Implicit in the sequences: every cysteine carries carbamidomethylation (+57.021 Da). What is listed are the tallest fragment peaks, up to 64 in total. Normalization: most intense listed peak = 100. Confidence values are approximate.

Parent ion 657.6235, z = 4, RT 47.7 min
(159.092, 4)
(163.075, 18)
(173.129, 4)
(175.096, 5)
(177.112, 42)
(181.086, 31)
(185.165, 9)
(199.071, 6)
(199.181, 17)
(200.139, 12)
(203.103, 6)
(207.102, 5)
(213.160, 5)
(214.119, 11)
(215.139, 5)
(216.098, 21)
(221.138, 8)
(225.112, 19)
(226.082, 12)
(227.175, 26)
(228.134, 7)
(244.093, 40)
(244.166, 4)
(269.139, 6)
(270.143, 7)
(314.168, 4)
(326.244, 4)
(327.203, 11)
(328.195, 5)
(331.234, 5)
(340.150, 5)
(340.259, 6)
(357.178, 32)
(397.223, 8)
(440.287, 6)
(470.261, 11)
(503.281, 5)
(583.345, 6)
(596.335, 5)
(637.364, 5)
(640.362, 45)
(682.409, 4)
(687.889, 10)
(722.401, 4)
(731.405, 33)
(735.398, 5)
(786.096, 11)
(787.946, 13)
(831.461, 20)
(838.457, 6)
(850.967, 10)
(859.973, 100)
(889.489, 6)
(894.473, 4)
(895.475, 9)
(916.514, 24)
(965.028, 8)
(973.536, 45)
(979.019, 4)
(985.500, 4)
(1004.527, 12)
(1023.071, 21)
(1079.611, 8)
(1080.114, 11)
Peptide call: NEILLVNIGSLSTGGRISATKGDLAK
Estimated confidence: 99%
Mass error: -0.2 ppm
Explained intensity: 65%
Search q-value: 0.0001
From protein: Eukaryotic translation initiation factor 2 subunit 3 (eIF2gamma, Q24208)
Protein positions: 400-425
Observed mass: 2626.465 Da
Peak annotations: 185.17 internal LV-CO, 199.18 internal IL-CO, 200.14 y2-H2O, 213.16 internal LV, 214.12 internal VN, 216.10 a2, 226.08 b2-H2O, 227.18 internal IL, 228.13 internal NI, 244.09 b2, 326.24 internal LLV, 327.20 internal LVN, 331.23 y3, 340.15 b3-NH3, 340.26 internal ILL, 357.18 b3, 440.29 internal LLVN, 470.26 b4, 503.28 y5, 583.35 b5, 637.36 y13²⁺, 682.41 b6, 687.89 y14²⁺, 722.40 y15-H2O²⁺, 731.41 y15²⁺, 787.95 y16²⁺, 831.46 y17²⁺, 850.97 y18-H2O²⁺, 859.97 y18²⁺, 916.51 y19²⁺, 965.03 y20-NH3²⁺, 973.54 y20²⁺, 1023.07 y21²⁺, 1079.61 y22²⁺, 1080.11 y22²⁺ M+1

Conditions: The sample analysed here came from Drosophila melanogaster. Sample details: material: ovary; genotype: transgenic Zucchini-TurboID; treatment: bait: Zucchini-TurboID; extract: streptavidin-enriched biotinylated peptides. The protease here was trypsin. Which instrument and fragmentation? Orbitrap Eclipse and HCD.